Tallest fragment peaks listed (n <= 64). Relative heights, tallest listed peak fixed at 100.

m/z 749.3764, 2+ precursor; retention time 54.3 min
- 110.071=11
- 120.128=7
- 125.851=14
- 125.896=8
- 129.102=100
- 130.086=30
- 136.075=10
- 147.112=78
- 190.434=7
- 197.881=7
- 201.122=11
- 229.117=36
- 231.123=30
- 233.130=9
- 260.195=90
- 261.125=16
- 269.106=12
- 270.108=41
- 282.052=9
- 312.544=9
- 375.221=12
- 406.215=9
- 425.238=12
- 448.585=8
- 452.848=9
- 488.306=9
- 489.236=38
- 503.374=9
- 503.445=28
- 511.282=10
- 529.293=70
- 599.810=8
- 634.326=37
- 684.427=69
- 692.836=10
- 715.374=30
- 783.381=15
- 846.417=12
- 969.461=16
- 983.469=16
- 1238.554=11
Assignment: LDASKHMWPGDIK
Confidence: uncertain
Competing matches: IDASKHMWPGDIK [uncertain]
These differ only by I and L, which have the same mass.
Measured neutral mass: 1496.738 Da
Labelled peaks (best match): y1 147.112, y2 260.195, y3 375.221, y5 529.293, y6 715.374, y7 846.417, y8 983.469, y10++ 599.810, y12++ 692.836, b2 229.117, b7 783.381, b8 969.461, b11 1238.554, y1-H2O 129.102, y1-NH3 130.086, y5-H2O 511.282, b6-H2O 634.326, a2 201.122, int HM 269.106, int PGD 270.108, immonium H 110.071

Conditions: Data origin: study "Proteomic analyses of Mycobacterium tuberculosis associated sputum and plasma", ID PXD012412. Species in the dataset: Mycobacterium tuberculosis and Homo sapiens. The sample: extract: FASP tryptic digest. Protease: trypsin. Measured on Q Exactive (HCD).